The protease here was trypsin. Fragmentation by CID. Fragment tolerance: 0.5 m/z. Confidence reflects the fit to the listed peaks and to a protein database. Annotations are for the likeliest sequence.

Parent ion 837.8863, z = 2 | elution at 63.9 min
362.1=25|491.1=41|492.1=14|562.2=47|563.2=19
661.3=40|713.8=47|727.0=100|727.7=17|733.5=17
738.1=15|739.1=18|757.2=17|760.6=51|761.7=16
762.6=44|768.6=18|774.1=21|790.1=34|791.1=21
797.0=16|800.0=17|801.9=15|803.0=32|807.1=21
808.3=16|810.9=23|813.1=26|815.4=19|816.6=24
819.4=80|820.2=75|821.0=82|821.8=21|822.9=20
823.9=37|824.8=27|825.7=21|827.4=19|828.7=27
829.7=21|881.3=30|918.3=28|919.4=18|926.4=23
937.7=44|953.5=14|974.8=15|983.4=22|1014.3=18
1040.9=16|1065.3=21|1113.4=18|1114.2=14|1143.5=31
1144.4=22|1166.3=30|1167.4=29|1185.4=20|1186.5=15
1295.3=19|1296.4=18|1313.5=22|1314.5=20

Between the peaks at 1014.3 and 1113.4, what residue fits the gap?
The residue matching the gap of 99.1 is valine (V), residue mass 99.1.

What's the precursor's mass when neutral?
That works out to 1673.758 Da: (m/z − 1.00728) × 2.

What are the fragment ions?
y3 362.1 | y4 491.1 | y4 13C 492.1 | y5 562.2 | y5 13C 563.2 | y6 661.3 | y12(2+) 713.8 | b6 757.2 | precursor-H2O(2+) 828.7 | y8 918.3 | y8 13C 919.4 | b8 1014.3 | y9 1065.3 | b9 1113.4 | b9 13C 1114.2 | y10 or b10-H2O 1166.3 | b11 1313.5 | b11 13C 1314.5

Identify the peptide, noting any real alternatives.
TFMETFQEVAESQK
How sure: 99%
Other candidates: n/a

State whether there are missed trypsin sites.
None present.

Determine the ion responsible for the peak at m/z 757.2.
m/z 757.2 is labelled b6, which refers to the first 6 residues (TFMETF), charge 1+.